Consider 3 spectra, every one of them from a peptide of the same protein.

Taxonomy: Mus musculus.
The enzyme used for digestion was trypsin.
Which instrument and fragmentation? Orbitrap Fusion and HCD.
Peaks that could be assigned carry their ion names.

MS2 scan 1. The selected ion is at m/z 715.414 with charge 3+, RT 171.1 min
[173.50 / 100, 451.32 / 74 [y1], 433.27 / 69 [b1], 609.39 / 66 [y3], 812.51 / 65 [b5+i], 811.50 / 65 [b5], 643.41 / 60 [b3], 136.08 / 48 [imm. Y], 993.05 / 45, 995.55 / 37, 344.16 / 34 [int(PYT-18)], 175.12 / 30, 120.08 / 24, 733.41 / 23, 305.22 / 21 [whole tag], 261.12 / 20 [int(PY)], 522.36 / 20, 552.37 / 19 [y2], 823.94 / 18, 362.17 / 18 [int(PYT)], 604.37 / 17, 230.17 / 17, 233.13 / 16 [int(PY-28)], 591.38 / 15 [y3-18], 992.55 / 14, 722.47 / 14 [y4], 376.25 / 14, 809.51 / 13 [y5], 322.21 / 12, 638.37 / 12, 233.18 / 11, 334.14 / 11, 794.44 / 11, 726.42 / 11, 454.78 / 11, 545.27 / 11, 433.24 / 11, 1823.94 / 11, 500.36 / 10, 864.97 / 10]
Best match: (+304.21)-QPLPAPYTYSIGTK(+304.21)
Assignment confidence: firm
Runners-up: nothing close

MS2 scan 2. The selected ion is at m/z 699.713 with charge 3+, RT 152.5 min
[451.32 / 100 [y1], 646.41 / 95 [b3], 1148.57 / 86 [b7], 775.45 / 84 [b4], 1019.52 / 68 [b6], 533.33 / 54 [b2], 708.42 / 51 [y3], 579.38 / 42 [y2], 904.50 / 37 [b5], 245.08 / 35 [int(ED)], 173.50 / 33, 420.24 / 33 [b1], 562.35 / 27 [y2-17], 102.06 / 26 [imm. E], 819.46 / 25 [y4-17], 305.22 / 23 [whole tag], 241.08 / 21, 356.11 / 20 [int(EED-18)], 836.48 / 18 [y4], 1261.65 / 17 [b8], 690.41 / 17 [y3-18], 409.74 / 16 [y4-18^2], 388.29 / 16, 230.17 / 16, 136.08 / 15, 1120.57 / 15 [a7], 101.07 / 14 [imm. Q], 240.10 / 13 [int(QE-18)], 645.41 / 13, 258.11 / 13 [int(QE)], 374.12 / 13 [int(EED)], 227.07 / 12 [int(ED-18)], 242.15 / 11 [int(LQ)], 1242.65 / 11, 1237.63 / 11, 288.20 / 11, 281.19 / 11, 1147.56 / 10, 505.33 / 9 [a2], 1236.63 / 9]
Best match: (+304.21)-DLLEEDELQEQK(+304.21)
Assignment confidence: firm
Runners-up: nothing close

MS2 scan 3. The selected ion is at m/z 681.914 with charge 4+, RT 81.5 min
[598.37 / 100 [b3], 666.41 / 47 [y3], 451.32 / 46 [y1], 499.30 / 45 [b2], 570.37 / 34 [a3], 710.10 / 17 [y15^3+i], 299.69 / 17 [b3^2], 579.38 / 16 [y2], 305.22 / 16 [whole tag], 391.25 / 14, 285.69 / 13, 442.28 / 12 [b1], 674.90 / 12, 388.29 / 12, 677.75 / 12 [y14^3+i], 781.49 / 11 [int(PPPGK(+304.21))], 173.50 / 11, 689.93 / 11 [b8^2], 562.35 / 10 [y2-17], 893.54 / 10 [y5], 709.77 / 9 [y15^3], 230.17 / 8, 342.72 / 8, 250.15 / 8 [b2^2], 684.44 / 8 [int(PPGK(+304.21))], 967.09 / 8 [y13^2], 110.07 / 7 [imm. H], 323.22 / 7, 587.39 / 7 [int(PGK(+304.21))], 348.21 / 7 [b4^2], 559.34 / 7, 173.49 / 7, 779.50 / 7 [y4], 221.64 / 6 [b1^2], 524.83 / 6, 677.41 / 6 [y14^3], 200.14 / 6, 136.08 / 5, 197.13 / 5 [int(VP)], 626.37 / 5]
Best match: (+304.21)-HGVPPPGK(+304.21)PVASVNISQK(+304.21)
Assignment confidence: firm
Runners-up: nothing close

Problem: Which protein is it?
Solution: Tyrosine-protein phosphatase non-receptor type 23 (Ptpn23, Q6PB44).